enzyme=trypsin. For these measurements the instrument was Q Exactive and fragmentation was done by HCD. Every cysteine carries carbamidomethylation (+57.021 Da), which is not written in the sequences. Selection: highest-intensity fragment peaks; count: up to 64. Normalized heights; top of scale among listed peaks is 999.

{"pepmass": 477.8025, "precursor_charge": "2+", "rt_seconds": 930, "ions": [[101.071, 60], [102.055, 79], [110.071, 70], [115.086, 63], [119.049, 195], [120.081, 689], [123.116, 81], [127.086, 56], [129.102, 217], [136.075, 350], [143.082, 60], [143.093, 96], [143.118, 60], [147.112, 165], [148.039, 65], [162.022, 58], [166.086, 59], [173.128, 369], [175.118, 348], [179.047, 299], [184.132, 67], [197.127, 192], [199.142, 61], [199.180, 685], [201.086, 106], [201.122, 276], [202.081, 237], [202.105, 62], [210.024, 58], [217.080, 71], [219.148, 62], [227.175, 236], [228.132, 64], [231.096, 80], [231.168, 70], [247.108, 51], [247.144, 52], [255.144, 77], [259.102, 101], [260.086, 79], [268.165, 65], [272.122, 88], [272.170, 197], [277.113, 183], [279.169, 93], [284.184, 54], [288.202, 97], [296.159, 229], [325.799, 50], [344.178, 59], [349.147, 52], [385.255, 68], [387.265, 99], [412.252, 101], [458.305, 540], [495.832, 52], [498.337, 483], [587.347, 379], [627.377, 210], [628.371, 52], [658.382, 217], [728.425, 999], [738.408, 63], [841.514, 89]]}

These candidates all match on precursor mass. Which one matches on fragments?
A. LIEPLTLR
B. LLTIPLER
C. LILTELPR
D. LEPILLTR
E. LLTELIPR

The answer is E. Matched fragment ions of the b and y series: 5 for A, 5 for B, 6 for C, 2 for D and 8 for E.

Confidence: very high
Assigned peaks: 102.055 -> imm(E), 175.118 -> y1, 199.180 -> a2, 227.175 -> b2, 255.144 -> y2-NH3, 272.170 -> y2, 344.178 -> internal LTE, 385.255 -> y3, 412.252 -> y7-H2O²⁺, 498.337 -> y4, 627.377 -> y5, 728.425 -> y6, 841.514 -> y7